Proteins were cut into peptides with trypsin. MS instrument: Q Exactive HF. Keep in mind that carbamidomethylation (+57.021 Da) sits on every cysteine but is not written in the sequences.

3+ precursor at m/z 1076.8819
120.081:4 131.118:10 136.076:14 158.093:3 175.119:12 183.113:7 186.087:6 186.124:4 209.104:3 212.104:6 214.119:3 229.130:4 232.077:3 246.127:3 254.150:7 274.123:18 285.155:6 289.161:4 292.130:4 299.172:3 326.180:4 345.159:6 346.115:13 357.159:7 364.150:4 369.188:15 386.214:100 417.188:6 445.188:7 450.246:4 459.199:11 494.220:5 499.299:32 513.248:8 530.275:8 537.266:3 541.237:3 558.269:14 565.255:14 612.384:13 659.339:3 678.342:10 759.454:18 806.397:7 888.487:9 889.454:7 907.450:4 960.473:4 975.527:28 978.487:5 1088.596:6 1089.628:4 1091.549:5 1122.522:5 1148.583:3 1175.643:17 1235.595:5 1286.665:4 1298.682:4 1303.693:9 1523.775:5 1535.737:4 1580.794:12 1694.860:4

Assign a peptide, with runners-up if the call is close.
LCANVPMQHAIQTALGGYQSISEFILPGGR
ID confidence: very strong

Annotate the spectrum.
120.081: immonium F | 136.076: immonium Y | 158.093: y1-17 | 175.119: y1 | 186.087: internal-AN | 186.124: internal-NV-28 | 209.104: internal-HA | 212.104: internal-PGG | 214.119: internal-NV | 232.077: internal-CA | 246.127: a2 | 274.123: b2 | 285.155: internal-ANV | 289.161: y3 | 292.130: internal-YQ | 299.172: internal-ALGG | 345.159: b3 | 346.115: internal-CAN | 357.159: internal-PMQ | 364.150: internal-SEF | 369.188: y4-17 | 386.214: y4 | 445.188: internal-CANV | 450.246: internal-QHAI | 459.199: b4 | 494.220: internal-PMQH | 499.299: y5 | 530.275: a5 | 541.237: b5-17 | 558.269: b5 | 565.255: internal-PMQHA | 612.384: y6 | 678.342: internal-PMQHAI | 759.454: y7 | 888.487: y8 | 975.527: y9 | 1088.596: y10 | 1122.522: b10 | 1175.643: y11 | 1235.595: b11 | 1286.665: y12-17 | 1303.693: y12 | 1523.775: y14 | 1535.737: b14 | 1580.794: y15

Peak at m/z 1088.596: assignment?
The identity of the m/z 1088.596 peak is y10: the last 10 residues (ISEFILPGGR), charge 1+.

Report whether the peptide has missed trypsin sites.
No.

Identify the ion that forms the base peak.
Ion y4 is the peak at m/z 386.214: the last 4 residues (PGGR), charge 1+.

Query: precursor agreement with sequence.
The expected m/z is 1076.8813, making the error +0.6 ppm.